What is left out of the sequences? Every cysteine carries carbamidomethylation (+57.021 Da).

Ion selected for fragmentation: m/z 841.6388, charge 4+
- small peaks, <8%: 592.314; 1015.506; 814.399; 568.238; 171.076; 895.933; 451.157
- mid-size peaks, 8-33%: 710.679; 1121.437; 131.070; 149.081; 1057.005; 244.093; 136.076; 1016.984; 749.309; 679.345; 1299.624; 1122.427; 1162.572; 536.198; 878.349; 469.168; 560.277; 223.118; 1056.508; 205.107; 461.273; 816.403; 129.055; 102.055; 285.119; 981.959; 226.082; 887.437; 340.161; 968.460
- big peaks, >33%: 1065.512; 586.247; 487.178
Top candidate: [+26.0157]-SGNSDVYENEIPGGQYTNLHFQAHSMGLGSK
Probability: 90%
Precursor mass error: -0.0 ppm
Share of listed intensity explained: 81%
Cleavages seen: 19 of 30
Protein match: Pyruvate carboxylase, mitochondrial (PC, P11498)
Observed mass: 3362.526 Da
Order taken from the database: S1-G2, S4-D5, N9-E10, G13-Q15, T17-L19, G27-K31
Peak labels: immonium E at 102.055, immonium Y at 136.076, b2 at 171.076, int EN-H2O at 226.082, int EN at 244.093, b3 at 285.119, int PGGQ at 340.161, y5 at 461.273, b5-H2O at 469.168, b5 at 487.178, int YENE at 536.198, b6-H2O at 568.238, b6 at 586.247, y6 at 592.314, y7 at 679.345, y20+++ at 710.679, b7 at 749.309, y15++ at 814.399, y8 at 816.403, b8 at 878.349, y9 at 887.437, y16++ at 895.933, y10 at 1015.506, y19++ at 1016.984, y20-H2O++ at 1056.508, y20-NH3++ at 1057.005, y20++ at 1065.512, b10 at 1121.437, y11 at 1162.572, y12 at 1299.624

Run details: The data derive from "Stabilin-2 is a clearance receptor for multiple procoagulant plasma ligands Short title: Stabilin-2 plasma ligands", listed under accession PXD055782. The sample was sourced from Homo sapiens. The sample: material: cultured cells incubated with human plasma; treatment: human plasma and biotin (TurboID proximity labeling); extract: streptavidin pull-down of biotinylated proteins. The sample was digested using trypsin. Instrument used: Q Exactive. Fragmentation used: HCD.